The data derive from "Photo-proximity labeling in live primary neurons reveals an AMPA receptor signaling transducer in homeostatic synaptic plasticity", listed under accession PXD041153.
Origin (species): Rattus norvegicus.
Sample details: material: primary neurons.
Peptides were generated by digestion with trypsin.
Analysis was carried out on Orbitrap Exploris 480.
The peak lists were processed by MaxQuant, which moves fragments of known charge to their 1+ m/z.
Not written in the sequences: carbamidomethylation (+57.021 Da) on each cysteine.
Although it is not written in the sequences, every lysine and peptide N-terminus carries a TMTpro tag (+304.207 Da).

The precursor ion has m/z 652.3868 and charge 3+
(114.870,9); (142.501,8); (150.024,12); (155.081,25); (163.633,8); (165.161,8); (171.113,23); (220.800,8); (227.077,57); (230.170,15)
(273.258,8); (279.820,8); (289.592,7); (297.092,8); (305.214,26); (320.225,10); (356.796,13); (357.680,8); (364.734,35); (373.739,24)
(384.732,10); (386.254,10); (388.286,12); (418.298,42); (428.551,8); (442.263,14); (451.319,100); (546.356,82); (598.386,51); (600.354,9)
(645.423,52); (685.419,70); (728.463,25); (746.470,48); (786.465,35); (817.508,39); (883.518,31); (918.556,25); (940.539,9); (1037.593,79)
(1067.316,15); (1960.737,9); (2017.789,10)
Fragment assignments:
ion	m/z
PG internal	155.081
AV internal	171.113
intact tag	305.214
y4-H2O(2+)	384.732
b1	418.298
y5(2+)	442.263
y1	451.319
b3	546.356
y2	598.386
b4	645.423
y3	685.419
b5-H2O	728.463
b5	746.470
y4	786.465
b6	817.508
y5	883.518
b7	918.556
y6	940.539
y7	1037.593
Sequence: LGAVTATPGPTSFK
Reliability: high, 99%
Other possibilities: none
Chemical formula: C77[13C]14H149N17[15N]4O25
Monoisotopic mass: 1954.1385 Da
Precursor error: +0.1 ppm
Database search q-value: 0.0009
Protein's organism: Rattus norvegicus